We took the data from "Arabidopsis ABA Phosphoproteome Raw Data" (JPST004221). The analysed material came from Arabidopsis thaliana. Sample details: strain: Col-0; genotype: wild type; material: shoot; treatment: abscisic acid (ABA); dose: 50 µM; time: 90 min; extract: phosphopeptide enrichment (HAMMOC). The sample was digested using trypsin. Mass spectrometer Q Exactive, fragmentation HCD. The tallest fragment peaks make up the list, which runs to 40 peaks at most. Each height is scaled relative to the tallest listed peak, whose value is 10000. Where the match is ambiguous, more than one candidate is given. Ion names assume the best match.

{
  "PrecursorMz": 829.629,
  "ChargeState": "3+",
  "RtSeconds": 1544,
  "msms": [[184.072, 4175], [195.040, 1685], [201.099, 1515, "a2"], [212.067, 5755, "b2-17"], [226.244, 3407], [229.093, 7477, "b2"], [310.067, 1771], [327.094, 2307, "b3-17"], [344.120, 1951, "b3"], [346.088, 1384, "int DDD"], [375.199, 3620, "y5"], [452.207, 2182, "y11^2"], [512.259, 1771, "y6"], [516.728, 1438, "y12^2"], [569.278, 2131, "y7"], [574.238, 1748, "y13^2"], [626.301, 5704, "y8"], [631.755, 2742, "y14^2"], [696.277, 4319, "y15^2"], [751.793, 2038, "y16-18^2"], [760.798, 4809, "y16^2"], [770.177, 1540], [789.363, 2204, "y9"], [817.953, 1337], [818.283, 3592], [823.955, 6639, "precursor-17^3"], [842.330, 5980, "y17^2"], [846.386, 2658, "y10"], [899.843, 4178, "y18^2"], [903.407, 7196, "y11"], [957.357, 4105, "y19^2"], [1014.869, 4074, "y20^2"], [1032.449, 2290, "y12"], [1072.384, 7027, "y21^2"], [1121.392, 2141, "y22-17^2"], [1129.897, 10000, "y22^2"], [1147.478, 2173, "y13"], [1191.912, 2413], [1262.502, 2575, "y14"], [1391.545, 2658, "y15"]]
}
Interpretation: NNDDDDDYEEDDEGGYGGHGGGGK
Probability: 99%
PTMs: none
Molecular formula: C97H131N29O49
Monoisotopic mass: 2485.8650 Da
Intensity explained: 86%
Backbone bonds with an ion: 18 of 23